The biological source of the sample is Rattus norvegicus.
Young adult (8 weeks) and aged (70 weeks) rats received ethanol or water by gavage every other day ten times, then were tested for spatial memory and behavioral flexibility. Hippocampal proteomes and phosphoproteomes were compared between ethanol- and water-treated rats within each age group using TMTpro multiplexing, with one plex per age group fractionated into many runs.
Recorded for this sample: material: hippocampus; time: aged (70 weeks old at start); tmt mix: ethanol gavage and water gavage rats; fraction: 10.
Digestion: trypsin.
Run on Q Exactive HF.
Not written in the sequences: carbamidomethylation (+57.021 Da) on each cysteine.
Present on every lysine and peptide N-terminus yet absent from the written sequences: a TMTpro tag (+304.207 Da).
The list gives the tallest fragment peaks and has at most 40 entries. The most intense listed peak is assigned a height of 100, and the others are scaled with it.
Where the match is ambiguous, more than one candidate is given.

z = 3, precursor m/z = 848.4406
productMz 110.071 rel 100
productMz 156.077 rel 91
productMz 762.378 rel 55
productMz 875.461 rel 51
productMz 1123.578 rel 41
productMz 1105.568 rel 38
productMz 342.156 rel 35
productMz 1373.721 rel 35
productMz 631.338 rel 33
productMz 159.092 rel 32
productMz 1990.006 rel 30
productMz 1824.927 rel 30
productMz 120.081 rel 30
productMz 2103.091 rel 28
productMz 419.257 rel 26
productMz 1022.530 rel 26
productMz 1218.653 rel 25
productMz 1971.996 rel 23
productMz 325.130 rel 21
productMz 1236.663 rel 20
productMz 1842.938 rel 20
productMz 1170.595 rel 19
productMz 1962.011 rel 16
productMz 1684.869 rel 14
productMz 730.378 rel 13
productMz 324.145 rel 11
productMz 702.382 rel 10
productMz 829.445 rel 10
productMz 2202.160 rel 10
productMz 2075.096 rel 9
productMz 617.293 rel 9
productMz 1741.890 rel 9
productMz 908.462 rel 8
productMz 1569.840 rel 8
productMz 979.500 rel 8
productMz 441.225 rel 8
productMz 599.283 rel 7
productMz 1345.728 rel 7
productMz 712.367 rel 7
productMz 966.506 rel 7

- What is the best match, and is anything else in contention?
  NPDMLFTIHPVDGTFLVWH
Probability: 0.99
Alternative assignments: none found

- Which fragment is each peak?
  H immonium 110.071 | F immonium 120.081 | y1 156.077 | W immonium 159.092 | y2-H2O 324.145 | y2 342.156 | b1 419.257 | y3 441.225 | PVDGTF internal 617.293 | b3 631.338 | b4 762.378 | b5 875.461 | b6 1022.530 | b7-H2O 1105.568 | b7 1123.578 | y10 1170.595 | b8-H2O 1218.653 | b8 1236.663 | a9 1345.728 | b9 1373.721 | b11 1569.840 | b12 1684.869 | b13 1741.890 | b14-H2O 1824.927 | b14 1842.938 | a15 1962.011 | b15-H2O 1971.996 | b15 1990.006 | a16 2075.096 | b16 2103.091 | b17 2202.160

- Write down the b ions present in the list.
  b1, b3, b4, b5, b6, b7, b8, b9, b11, b12, b13, b14, b15, b16 and b17.